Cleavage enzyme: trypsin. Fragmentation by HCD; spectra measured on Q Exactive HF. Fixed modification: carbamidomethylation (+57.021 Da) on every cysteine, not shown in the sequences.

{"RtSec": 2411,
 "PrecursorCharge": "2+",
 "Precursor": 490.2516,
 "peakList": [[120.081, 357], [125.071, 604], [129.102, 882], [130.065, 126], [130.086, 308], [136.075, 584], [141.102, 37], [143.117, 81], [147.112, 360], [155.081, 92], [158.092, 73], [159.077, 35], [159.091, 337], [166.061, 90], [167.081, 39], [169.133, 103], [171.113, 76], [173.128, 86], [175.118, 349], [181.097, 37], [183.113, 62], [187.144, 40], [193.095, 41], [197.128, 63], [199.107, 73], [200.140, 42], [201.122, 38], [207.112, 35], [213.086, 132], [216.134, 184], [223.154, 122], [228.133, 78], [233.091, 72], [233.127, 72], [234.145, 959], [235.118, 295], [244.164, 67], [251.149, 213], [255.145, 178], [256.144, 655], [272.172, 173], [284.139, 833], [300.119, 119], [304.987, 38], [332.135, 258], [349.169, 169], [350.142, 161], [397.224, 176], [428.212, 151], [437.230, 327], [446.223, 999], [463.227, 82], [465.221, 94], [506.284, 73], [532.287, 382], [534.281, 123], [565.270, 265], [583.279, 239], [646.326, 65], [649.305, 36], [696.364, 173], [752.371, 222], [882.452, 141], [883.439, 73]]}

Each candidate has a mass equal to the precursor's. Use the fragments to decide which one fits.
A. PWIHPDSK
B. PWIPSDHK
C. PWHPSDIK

A, sequence PWIHPDSK. The b and y ions that match come to 10 for A, 6 for B and 4 for C.

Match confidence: 0.99
Fragment matches: 129.102 y1-H2O, 130.086 y1-NH3, 147.112 y1, 159.091 imm. W, 213.086 PD internal, 216.134 y2-H2O, 223.154 IH-CO internal, 234.145 y2, 235.118 HP internal, 251.149 IH internal, 256.144 a2, 284.139 b2, 300.119 PDS internal, 349.169 y3, 350.142 HPD internal, 397.224 b3, 428.212 y4-H2O, 437.230 WIH internal, 446.223 y4, 463.227 IHPD internal, 506.284 a4, 534.281 b4, 565.270 y5-H2O, 583.279 y5, 696.364 y6, 882.452 y7